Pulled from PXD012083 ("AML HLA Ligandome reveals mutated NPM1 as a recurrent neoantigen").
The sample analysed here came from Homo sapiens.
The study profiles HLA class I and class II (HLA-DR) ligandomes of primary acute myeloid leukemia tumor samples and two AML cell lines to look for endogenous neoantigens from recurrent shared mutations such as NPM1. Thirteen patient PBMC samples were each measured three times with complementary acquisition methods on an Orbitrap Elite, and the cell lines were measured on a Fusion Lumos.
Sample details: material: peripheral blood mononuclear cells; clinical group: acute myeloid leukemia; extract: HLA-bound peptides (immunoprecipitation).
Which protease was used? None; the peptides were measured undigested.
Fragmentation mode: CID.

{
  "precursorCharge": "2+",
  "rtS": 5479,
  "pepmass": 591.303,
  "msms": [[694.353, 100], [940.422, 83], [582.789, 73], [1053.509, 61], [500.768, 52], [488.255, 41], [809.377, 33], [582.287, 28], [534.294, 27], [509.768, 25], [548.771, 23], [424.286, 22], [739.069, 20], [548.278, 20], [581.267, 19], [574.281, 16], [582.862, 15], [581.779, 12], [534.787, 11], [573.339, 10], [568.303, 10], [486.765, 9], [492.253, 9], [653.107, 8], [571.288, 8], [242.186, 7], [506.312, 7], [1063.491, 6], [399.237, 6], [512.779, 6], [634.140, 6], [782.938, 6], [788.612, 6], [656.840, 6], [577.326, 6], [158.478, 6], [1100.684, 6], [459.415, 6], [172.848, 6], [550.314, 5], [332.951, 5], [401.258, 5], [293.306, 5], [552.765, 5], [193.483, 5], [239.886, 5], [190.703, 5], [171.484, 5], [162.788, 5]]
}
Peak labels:
242.186,b2
488.255,b4
492.253,b8-NH3++
500.768,b8++
581.267,y4
582.789,precursor-NH3++
694.353,y5
809.377,y6
940.422,y7
1053.509,y8
Best hit: KLMDLRNEY
Chance of being right: 99%
Alternative assignments: none
Modifications: none
Elemental formula: C51H84N14O16S
Share of listed intensity explained: 55%
Cleavages seen: 6 of 8
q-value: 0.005
Order not shown by the fragments: R6-E8